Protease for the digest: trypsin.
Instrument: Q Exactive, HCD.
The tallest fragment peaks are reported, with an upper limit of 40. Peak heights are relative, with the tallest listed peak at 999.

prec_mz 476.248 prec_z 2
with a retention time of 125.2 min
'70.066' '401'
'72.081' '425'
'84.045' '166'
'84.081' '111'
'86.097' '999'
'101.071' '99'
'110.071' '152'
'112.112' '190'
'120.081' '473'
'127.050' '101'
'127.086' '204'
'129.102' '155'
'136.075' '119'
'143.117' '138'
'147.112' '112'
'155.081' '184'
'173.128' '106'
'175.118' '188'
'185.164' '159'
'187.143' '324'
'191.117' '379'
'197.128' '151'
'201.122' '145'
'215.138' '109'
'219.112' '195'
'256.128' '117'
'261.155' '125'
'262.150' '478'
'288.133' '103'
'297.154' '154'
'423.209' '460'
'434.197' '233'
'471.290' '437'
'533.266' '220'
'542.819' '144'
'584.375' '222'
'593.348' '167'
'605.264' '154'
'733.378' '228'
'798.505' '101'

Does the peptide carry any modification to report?
Yes, report deamidation on N7.

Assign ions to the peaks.
* 175.12 = y1 +R
* 262.15 = y2 +S
* 434.20 = y4 +GN(+0.98)
* 533.27 = y5 +V
* 733.38 = y7 +SL
* 219.11 = b2 +AF
* 288.13 = b3-H2O
* 191.12 = a2
* 173.13 = SL-CO internal
* 201.12 = SL internal
* 72.08 = immonium V
* 86.10 = immonium L/I
* 120.08 = immonium F

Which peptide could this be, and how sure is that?
AFSLVGN(+0.98)SR, probability 0.99

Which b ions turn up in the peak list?
b2.

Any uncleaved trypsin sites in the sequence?
No, none.